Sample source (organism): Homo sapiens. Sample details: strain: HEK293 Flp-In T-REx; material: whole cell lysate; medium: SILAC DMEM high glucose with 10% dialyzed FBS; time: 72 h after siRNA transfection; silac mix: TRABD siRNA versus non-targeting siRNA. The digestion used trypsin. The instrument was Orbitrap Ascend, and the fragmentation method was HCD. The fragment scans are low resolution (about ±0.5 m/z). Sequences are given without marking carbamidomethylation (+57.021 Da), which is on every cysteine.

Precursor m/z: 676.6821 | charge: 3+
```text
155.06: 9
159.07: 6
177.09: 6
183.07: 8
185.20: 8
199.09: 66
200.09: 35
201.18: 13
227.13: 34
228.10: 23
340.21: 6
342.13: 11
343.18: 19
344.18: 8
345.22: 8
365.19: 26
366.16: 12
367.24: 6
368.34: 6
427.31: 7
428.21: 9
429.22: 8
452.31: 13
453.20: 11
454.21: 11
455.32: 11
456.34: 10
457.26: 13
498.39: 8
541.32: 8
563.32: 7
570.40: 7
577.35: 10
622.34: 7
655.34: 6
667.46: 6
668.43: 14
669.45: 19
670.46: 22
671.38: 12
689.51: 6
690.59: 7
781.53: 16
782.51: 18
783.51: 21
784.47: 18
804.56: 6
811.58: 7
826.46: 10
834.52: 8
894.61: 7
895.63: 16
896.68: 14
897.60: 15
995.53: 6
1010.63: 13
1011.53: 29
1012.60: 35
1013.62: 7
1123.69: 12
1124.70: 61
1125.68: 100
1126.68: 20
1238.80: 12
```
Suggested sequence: HLLNVINENFGTLAFCR[Label:13C(6)15N(4)] (25%); else another sequence or form (75%)
Observed mass: 2027.024 Da
Assigned peaks: 185.20 is y1, 563.32 is y4, 577.35 is b5, 690.59 is b6, 804.56 is b7, 834.52 is y7